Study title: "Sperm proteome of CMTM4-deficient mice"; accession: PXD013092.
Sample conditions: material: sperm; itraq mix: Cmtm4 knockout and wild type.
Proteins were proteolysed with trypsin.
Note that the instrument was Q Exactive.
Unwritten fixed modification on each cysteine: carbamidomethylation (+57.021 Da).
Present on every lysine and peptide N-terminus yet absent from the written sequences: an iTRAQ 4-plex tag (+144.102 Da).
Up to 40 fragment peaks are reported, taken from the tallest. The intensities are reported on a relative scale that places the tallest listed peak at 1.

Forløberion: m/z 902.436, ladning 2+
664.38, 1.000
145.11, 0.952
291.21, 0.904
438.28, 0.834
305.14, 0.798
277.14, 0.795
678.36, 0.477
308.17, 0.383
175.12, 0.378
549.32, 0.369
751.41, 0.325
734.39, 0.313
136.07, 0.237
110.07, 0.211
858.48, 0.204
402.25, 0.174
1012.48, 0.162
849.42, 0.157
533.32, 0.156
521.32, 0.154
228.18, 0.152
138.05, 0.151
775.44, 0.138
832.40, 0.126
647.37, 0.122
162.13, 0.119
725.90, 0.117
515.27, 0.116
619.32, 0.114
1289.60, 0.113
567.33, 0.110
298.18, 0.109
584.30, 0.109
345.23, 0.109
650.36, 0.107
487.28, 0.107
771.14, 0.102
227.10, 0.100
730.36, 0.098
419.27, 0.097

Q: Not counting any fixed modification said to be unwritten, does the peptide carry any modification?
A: Nope.

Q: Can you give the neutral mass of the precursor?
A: 1802.857 Da. Working: subtract the proton mass 1.00728 from the m/z, then multiply by 2.

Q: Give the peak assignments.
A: y(1) +K (291.21), y(2) +F (438.28), y(3) +E (567.33), y(4) +P (664.38), y(5) +S (751.41), y(10) (1289.60), b(1) +C (305.14), b(3) +PL (515.27), b(6) +SGA (730.36), y(3)-H2O (549.32), y(5)-NH3 (734.39), b(4)-H2O (584.30), a(1) (277.14), a(3) (487.28), int PE (227.10), int PLS (298.18), imm(Y) (136.07), whole tag (145.11)

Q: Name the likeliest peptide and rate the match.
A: CPLSGACYSPEFK
ID confidence: almost certain
Alternatives: nothing close

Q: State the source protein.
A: Coatomer subunit alpha (Copa, Q8CIE6), residues 1185 to 1197.

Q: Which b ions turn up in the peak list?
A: b1, b3 and b6.

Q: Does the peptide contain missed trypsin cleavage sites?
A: None present.